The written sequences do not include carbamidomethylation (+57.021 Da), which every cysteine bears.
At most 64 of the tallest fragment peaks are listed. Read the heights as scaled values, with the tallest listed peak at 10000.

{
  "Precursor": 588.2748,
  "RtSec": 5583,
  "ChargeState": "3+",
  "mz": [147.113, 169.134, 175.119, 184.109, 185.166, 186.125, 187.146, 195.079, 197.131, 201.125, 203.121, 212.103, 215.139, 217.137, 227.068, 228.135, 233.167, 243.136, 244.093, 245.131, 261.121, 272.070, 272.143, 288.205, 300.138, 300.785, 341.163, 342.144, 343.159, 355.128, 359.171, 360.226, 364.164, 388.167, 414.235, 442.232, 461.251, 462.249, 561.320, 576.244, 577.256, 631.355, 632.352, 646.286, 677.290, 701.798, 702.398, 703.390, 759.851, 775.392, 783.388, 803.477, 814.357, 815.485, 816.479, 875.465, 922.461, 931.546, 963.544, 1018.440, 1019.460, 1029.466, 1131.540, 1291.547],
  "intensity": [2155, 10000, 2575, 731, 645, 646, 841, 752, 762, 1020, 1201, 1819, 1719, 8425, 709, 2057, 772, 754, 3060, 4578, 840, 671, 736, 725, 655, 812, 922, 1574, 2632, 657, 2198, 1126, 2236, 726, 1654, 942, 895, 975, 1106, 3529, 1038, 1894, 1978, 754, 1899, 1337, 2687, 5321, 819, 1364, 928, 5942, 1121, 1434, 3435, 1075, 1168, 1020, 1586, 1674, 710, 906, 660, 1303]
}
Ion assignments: 147.113 (y1 +K); 364.164 (y3 +CG); 576.244 (y5 +PD); 677.290 (y6 +T); 814.357 (y7 +H); 1018.440 (y9 +GF); 1131.540 (y10 +L); 1291.547 (y11 +C); 646.286 (y11(2+)); 759.851 (y13(2+) +VQ); 245.131 (b2 +LM); 186.125 (y2-18); 701.798 (y12-17(2+)); 217.137 (a2); 359.171 (internal MVQ); 388.167 (internal VQC)
Peptide candidates:
- LMVQCLGFHTPDCGK [99%]
Formula: C75H119N21O22S3; Calculated monoisotopic mass: 1761.8001 Da; Error: +1.4 ppm; Share of listed intensity explained: 30%; Bond coverage: 9 of 14; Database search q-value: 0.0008; Source protein: S-methylmethionine--homocysteine S-methyltransferase BHMT2 (Bhmt2, Q68FT5); Residues: 235-249; Taxon: Rattus norvegicus; Stretches of unproven order: L1-M2, V3-Q4, G7-F8, P11-D12, C13-G14

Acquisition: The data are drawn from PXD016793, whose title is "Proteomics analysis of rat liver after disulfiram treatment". The sample was obtained from Rattus norvegicus. Enzyme: trypsin. Fragmentation by HCD; spectra measured on Q Exactive.